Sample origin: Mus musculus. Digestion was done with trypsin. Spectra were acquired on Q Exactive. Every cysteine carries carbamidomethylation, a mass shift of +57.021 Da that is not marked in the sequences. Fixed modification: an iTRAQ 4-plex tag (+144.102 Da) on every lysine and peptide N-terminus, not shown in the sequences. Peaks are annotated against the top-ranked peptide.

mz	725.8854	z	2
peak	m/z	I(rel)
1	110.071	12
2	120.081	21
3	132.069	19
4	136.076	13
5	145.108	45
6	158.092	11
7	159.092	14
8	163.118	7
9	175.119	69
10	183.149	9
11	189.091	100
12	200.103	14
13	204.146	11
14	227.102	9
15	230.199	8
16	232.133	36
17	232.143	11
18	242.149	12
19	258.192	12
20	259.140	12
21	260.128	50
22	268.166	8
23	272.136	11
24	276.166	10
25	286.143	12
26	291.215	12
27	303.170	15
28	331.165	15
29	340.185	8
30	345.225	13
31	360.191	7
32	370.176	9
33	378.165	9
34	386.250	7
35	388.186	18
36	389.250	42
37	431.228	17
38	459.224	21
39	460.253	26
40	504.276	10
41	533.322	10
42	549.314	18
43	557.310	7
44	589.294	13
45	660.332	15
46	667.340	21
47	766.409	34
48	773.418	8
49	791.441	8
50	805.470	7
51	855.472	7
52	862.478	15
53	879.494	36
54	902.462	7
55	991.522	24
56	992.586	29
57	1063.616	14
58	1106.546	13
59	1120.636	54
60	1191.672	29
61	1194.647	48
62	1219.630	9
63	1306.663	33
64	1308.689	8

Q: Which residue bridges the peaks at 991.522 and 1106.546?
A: They sit 115.024 apart, and that matches aspartate (D) (residue mass 115.027).

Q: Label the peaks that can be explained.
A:
y1: 175.119
y4: 549.314
y6: 791.441
y7: 862.478
y8: 991.522
y9: 1106.546
y10: 1219.630
b1: 232.143
b2: 345.225
b3: 460.253
b4: 589.294
b5: 660.332
b6: 773.418
b7: 902.462
y1-NH3: 158.092
y2-NH3: 272.136
y5-NH3²⁺: 331.165
a1: 204.146
imm(F): 120.081
cleaved tag: 145.108

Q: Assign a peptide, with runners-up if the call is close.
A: SLDEAIEFINR
Posterior probability: 99%

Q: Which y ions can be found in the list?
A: y1, y4, y6, y7, y8, y9 and y10.

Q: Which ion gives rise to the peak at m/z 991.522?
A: The signal at m/z 991.522 corresponds to y8, namely the last 8 residues (EAIEFINR), charge 1+.